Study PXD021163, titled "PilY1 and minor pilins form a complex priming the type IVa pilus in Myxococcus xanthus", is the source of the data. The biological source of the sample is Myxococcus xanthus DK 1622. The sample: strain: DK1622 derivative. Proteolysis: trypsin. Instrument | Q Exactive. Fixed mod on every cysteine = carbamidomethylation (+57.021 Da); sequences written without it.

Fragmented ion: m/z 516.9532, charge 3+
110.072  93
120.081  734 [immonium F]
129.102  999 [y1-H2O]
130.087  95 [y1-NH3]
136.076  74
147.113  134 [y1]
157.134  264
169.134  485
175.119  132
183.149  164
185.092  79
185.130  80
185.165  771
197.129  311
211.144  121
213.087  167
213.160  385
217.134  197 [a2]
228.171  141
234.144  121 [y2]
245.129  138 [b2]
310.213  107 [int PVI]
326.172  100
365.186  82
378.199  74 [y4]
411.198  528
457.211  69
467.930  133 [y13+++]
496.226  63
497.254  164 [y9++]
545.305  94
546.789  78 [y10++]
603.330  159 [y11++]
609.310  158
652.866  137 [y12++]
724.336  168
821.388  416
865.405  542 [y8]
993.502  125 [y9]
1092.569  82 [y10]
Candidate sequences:
1. FPVIVKPNFEGSSK, 0.99
PTMs: none | Calculated mass: 1547.8348 Da | Share of listed intensity explained: 45% | Backbone bonds with an ion: 9 of 13 | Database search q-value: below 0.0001 | Protein: D-alanine-D-alanine ligase family protein (MXAN_4097, Q1D4Z8) | Position in protein: 138-151 | Precursor neutral mass: 1547.838 Da | Residues the ladder does not order: P7-E10, G11-S12